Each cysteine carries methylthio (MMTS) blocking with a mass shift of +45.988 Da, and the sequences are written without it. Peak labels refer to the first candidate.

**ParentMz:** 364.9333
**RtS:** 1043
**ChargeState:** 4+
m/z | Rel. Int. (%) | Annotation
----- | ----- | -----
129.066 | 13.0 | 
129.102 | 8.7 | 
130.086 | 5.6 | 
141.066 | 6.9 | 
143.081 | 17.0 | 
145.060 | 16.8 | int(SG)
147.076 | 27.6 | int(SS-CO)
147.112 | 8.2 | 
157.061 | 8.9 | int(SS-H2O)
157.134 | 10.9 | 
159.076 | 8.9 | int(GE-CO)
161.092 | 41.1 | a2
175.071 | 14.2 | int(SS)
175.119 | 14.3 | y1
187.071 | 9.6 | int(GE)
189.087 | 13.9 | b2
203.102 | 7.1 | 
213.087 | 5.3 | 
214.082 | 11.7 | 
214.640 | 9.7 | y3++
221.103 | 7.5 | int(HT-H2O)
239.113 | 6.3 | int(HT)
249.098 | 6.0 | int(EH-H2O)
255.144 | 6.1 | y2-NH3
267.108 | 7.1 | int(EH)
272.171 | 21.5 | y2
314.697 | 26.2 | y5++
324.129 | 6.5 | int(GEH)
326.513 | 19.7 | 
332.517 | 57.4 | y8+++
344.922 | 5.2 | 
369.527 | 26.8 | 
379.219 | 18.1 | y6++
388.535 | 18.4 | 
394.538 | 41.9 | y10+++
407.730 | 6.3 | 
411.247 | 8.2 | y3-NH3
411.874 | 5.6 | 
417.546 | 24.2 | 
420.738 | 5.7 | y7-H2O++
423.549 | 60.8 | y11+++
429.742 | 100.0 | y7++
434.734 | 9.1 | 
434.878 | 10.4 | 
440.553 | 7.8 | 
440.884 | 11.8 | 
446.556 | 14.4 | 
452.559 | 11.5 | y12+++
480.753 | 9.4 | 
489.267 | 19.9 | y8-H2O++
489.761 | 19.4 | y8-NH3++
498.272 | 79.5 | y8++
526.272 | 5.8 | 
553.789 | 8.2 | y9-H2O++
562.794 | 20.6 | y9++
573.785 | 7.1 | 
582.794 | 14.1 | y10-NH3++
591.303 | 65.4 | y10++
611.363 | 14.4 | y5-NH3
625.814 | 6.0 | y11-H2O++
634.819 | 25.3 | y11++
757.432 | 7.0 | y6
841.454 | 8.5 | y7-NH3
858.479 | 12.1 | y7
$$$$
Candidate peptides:
1) TSSGEHTESLRPR, firm, 99%
Formula: C58H97N21O23 | Mass error: -1.7 ppm | Share of listed intensity explained: 76% | Bond coverage: 11 of 12 | Protein: ARID domain-containing protein (AXG93_1962s1690, A0A176WG42) | Residues: 37-49 | Order not fixed by the main ion series: S9-L10

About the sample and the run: The sample comes from Marchantia polymorpha. Proteolysis was carried out with trypsin. Recorded with HCD fragmentation (instrument: Orbitrap Exploris 480).